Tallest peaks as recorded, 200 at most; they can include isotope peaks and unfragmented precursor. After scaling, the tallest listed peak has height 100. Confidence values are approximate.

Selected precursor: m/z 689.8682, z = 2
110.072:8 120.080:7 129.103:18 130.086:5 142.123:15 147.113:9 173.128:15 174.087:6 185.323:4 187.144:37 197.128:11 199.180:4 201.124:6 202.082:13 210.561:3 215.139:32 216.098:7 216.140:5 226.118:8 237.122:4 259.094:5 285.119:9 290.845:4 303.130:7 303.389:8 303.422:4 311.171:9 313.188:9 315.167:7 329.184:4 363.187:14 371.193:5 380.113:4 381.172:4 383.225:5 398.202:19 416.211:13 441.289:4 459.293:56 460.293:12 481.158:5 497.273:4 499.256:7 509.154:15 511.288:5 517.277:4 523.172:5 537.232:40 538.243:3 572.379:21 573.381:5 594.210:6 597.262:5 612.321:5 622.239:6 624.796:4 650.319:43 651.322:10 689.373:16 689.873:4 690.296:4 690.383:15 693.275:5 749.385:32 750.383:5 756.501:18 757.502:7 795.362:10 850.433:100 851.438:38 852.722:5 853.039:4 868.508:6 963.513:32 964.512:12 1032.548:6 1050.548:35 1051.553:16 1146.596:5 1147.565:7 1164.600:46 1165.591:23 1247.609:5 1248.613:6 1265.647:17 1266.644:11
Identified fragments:
- y1 +K, 147.113
- y3 +SE, 363.187
- y4 +C(+71.04), 537.232
- y5 +L, 650.319
- y6 +V, 749.385
- y7 +T, 850.433
- y8 +L, 963.513
- y9 +S, 1050.548
- y10 +N, 1164.600
- y11 +T, 1265.647
- b2 +IT, 215.139
- b3 +N, 329.184
- b4 +S, 416.211
- y1-18, 129.103
- y1-17, 130.086
- y9-18, 1032.548
- y10-18, 1146.596
- y10-17, 1147.565
- y11-17, 1248.613
- b2-18, 197.128
- b3-18, 311.171
- b4-18, 398.202
- b5-18, 511.288
- a2, 187.144
- int SL-28, 173.128
- int NS-28, 174.087
- int SL, 201.124
- int NS, 202.082
- int TN, 216.098
- int TNS-18, 285.119
- int TNS, 303.130
- int NSL, 315.167
- b2 13C, 216.140
- y5 13C, 651.322
- y6 13C, 750.383
- y7 13C, 851.438
- y8 13C, 964.512
- y9 13C, 1051.553
- y11 13C, 1266.644
Sequence: ITNSLTVLC(+71.04)SEK (fairly high, 90%)
Mods: propionamide on C9; Formula: C58H103N15O21S; Calculated monoisotopic mass: 1377.7174 Da; Precursor error: +3.2 ppm; Explained intensity: 64%; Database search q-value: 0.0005; Protein match: Eukaryotic translation initiation factor 3 subunit J (EIF3J, O75822); Residues: 199-210; Species: Homo sapiens

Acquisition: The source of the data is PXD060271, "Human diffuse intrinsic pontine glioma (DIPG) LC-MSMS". The specimen is from Homo sapiens. Conditions of this sample: material: cells; extract: anti-Flag immunoprecipitation. The peptides result from digestion with trypsin. Instrument: Q Exactive HF; fragmentation: HCD.